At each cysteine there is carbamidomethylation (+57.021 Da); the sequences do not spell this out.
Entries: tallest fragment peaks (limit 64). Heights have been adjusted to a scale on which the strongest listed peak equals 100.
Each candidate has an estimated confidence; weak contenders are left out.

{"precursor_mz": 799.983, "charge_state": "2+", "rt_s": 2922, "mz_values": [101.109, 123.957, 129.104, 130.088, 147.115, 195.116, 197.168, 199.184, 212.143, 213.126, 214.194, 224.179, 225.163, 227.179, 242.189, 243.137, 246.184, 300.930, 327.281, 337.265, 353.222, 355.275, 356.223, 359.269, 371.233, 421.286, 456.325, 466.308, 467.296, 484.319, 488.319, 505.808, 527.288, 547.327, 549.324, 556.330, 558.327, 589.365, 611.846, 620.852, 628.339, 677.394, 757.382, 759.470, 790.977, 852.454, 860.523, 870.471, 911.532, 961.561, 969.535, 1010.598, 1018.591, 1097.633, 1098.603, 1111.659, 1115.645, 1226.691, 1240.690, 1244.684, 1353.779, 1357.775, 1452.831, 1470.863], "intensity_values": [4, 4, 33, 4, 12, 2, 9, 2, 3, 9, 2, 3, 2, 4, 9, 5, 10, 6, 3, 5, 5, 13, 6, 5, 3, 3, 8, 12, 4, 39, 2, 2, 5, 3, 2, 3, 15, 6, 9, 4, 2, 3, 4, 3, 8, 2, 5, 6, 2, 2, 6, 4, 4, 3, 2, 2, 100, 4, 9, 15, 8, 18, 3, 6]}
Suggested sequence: KLLEPGTTAVTELVK
ID confidence: very high
Chemical formula: C72H127N17O23
Source protein: Fructose-1,6-bisphosphate aldolase, class II (fba, A0A2R7ZQQ4)
Measured neutral mass: 1597.951 Da
Ion assignments: 101.109 (a1), 129.104 (y1-H2O), 130.088 (y1-NH3), 147.115 (y1), 199.184 (internal LL-CO), 214.194 (a2), 224.179 (b2-H2O), 225.163 (b2-NH3), 227.179 (internal LL), 242.189 (b2), 243.137 (internal LE), 246.184 (y2), 327.281 (a3), 337.265 (b3-H2O), 355.275 (b3), 356.223 (internal LLE), 359.269 (y3), 371.233 (y7-H2O 2+), 456.325 (a4), 466.308 (b4-H2O), 467.296 (b4-NH3), 484.319 (b4), 488.319 (y4), 505.808 (b10 2+), 527.288 (internal PGTTAV), 547.327 (b11-H2O 2+), 549.324 (y11-H2O 2+), 556.330 (b11 2+), 558.327 (y11 2+), 589.365 (y5), 611.846 (b12-H2O 2+), 620.852 (b12 2+), 677.394 (b13 2+), 759.470 (y7), 790.977 (parent-H2O 2+), 860.523 (y8), 911.532 (b9), 961.561 (y9), 1010.598 (b10), 1018.591 (y10), 1097.633 (y11-H2O), 1111.659 (b11), 1115.645 (y11), 1226.691 (y12-H2O), 1240.690 (b12), 1244.684 (y12), 1353.779 (b13), 1357.775 (y13), 1470.863 (y14)

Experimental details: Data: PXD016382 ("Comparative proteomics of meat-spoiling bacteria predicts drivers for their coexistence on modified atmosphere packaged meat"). Sample details: material: bacterial cells; medium: meat simulation medium; time: exponential growth phase. The protein sample was treated with trypsin for digestion. Measured on Q Exactive HF-X (HCD).